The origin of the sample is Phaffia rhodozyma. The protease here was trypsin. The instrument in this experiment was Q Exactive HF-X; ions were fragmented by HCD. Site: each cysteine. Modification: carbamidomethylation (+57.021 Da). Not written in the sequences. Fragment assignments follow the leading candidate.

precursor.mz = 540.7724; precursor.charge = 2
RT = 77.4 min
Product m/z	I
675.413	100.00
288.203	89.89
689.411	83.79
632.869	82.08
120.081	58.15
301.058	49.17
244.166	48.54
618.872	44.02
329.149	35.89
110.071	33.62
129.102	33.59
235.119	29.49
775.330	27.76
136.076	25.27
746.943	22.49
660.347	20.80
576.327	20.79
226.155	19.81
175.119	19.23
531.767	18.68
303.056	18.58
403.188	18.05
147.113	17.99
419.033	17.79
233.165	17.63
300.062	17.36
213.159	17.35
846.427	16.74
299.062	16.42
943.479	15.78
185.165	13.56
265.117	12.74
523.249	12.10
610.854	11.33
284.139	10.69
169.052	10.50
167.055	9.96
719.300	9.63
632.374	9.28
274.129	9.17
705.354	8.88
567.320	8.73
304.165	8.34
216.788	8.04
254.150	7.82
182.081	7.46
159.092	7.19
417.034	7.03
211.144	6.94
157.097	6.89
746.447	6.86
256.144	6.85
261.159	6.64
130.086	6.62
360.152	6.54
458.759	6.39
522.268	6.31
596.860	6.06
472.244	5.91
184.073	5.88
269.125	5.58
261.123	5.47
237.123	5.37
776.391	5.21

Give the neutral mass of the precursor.
From (m/z − 1.00728) × 2 we get 1079.530 Da.

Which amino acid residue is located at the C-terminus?
Arginine (R).

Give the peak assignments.
y1: 175.119
y2: 288.203
y5: 660.347
y6: 846.427
y7: 943.479
y7 2+: 472.244
b2: 235.119
b3-H2O: 403.188
b6-H2O: 775.330
prec-H2O 2+: 531.767
imm H: 110.071
imm W: 159.092

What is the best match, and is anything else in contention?
1. HPWWADIR, probability 99%

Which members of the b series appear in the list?
b2.

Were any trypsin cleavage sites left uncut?
Missed sites: 0.